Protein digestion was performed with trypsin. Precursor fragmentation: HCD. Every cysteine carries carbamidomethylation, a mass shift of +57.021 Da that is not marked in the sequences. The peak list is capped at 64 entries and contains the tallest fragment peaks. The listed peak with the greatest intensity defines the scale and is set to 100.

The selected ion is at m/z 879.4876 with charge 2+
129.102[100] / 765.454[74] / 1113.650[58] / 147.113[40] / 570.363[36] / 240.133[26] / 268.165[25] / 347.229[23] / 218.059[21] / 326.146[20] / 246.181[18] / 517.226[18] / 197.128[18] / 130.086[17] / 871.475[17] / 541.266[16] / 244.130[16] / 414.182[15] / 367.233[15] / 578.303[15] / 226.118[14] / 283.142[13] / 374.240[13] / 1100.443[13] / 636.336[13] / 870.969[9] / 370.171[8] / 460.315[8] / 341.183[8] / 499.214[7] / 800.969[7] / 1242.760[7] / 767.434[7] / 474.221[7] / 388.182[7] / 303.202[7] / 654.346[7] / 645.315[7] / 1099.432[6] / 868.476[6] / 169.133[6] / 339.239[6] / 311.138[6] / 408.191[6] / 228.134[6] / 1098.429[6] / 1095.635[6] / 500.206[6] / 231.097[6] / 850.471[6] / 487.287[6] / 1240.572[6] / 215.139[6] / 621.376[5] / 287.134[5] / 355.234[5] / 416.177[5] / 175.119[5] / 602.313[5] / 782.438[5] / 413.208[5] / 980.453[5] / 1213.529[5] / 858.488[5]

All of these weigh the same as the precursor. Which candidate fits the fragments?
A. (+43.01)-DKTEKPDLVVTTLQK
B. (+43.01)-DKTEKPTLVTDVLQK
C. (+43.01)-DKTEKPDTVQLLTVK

Option C, (+43.01)-DKTEKPDTVQLLTVK. Count the b and y ions that match: 7 for A, 8 for B and 10 for C.

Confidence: 0.99
Ions assigned:
mz,ion
147.113,y1
246.181,y2
347.229,y3
460.315,y4
1113.650,y10
621.376,y11++
287.134,b2
388.182,b3
517.226,b4
645.315,b5
129.102,y1-H2O
130.086,y1-NH3
1095.635,y10-H2O
370.171,b3-H2O
499.214,b4-H2O
870.969,precursor-NH3++
341.183,internal KPD
355.234,internal QLL
487.287,internal KTEK
654.346,internal PDTVQL
871.475,precursor-NH3++ M+1